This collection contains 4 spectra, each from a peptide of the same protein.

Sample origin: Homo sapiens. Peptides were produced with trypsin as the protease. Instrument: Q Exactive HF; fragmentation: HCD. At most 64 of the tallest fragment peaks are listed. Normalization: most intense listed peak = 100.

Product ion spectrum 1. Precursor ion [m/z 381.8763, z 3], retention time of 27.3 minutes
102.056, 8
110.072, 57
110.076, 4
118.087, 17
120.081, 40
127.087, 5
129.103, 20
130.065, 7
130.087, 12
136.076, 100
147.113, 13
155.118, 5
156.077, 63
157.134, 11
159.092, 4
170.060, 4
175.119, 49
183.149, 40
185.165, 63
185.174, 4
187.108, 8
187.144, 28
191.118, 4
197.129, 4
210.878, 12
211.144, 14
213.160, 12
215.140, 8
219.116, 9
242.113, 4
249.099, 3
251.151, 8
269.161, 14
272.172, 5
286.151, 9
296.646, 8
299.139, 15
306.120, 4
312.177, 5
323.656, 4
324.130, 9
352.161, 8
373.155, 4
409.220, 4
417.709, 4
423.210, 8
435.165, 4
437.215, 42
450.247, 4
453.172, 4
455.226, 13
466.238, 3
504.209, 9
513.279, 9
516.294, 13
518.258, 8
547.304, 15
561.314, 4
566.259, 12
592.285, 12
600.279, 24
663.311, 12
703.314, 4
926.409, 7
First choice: LVPLEHGEIH
Assignment confidence: high
Peaks accounted for:
m/z 156.077: y1
m/z 269.161: y2
m/z 455.226: y4
m/z 592.285: y5
m/z 296.646: y5^2
m/z 417.709: y7^2
m/z 466.238: y8^2
m/z 213.160: b2
m/z 251.151: y2-18
m/z 437.215: y4-18
m/z 703.314: y6-18
m/z 352.161: y6-18^2
m/z 185.165: a2
m/z 306.120: internal-EHG-18
m/z 324.130: internal-EHG
m/z 453.172: internal-EHGE
m/z 663.311: internal-PLEHGE
m/z 102.056: imm E
m/z 110.072: imm H

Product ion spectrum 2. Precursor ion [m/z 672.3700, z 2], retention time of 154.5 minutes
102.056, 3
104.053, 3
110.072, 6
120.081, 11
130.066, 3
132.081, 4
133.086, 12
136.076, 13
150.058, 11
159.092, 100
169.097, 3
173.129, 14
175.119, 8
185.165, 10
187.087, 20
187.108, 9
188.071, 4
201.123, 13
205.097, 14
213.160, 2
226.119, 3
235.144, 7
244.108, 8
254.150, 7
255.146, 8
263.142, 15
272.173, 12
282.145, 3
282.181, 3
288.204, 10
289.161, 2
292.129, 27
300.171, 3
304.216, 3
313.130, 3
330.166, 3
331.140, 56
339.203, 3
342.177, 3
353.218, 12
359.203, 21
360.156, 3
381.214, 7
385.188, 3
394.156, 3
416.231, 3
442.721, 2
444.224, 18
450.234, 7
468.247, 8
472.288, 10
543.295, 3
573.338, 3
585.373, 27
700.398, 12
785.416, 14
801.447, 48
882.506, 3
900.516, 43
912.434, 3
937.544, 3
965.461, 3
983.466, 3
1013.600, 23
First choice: SGWLVTDLISPR
Assignment confidence: high
Peaks accounted for:
m/z 175.119: y1
m/z 272.173: y2
m/z 359.203: y3
m/z 472.288: y4
m/z 585.373: y5
m/z 700.398: y6
m/z 801.447: y7
m/z 900.516: y8
m/z 1013.600: y9
m/z 331.140: b3
m/z 444.224: b4
m/z 543.295: b5
m/z 255.146: y2-17
m/z 342.177: y3-17
m/z 882.506: y8-18
m/z 313.130: b3-18
m/z 416.231: a4
m/z 173.129: internal-VT-28
m/z 185.165: internal-LV-28
m/z 201.123: internal-VT
m/z 213.160: internal-LV
m/z 244.108: internal-GW
m/z 300.171: internal-WL
m/z 330.166: internal-TDL
m/z 159.092: imm W

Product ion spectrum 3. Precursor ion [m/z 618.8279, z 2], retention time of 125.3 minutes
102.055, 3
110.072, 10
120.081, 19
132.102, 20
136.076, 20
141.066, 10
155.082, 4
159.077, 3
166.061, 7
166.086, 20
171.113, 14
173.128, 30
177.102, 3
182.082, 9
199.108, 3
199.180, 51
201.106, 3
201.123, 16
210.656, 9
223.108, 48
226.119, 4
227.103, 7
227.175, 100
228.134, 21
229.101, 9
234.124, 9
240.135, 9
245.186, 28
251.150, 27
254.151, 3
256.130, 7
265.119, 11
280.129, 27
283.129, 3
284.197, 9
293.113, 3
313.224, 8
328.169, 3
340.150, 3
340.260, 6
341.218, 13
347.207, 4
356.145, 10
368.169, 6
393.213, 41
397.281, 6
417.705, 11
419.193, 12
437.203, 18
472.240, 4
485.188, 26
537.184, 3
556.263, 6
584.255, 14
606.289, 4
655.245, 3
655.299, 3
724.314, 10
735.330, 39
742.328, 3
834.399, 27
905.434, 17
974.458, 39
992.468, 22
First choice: LHPEEEVASLL
Assignment confidence: high
Peaks accounted for:
m/z 132.102: y1
m/z 245.186: y2
m/z 251.150: b2
m/z 606.289: b5
m/z 735.330: b6
m/z 368.169: b6^2
m/z 834.399: b7
m/z 417.705: b7^2
m/z 905.434: b8
m/z 992.468: b9
m/z 227.175: y2-18
m/z 974.458: b9-18
m/z 356.145: internal-PEE
m/z 485.188: internal-PEEE
m/z 584.255: internal-PEEEV
m/z 102.055: imm E
m/z 110.072: imm H

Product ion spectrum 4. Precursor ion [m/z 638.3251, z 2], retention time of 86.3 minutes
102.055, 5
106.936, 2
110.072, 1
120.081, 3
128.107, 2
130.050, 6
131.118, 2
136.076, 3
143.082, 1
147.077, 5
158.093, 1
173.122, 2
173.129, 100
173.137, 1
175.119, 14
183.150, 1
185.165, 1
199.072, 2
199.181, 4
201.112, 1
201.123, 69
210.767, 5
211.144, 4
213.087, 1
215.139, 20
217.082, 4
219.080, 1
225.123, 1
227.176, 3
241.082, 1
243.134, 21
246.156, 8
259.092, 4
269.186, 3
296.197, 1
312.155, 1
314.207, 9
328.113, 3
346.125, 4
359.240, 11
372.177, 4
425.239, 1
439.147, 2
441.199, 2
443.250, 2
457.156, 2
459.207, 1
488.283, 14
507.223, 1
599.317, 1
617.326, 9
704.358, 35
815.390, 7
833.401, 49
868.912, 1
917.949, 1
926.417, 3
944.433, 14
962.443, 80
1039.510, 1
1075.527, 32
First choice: SLIEESEELAR
Assignment confidence: high
Peaks accounted for:
m/z 175.119: y1
m/z 246.156: y2
m/z 359.240: y3
m/z 488.283: y4
m/z 617.326: y5
m/z 704.358: y6
m/z 833.401: y7
m/z 962.443: y8
m/z 1075.527: y9
m/z 201.123: b2
m/z 314.207: b3
m/z 443.250: b4
m/z 158.093: y1-17
m/z 599.317: y5-18
m/z 815.390: y7-18
m/z 944.433: y8-18
m/z 296.197: b3-18
m/z 425.239: b4-18
m/z 173.129: a2
m/z 199.072: internal-ES-18
m/z 199.181: internal-LI-28
m/z 215.139: internal-IE-28
m/z 217.082: internal-ES
m/z 225.123: internal-IE-18
m/z 227.176: internal-LI
m/z 241.082: internal-EE-18
m/z 243.134: internal-IE
m/z 259.092: internal-EE
m/z 328.113: internal-EES-18
m/z 346.125: internal-EES
m/z 372.177: internal-IEE
m/z 459.207: internal-IEES
m/z 102.055: imm E

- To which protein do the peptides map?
  Laminin subunit alpha-1 (LAMA1, P25391).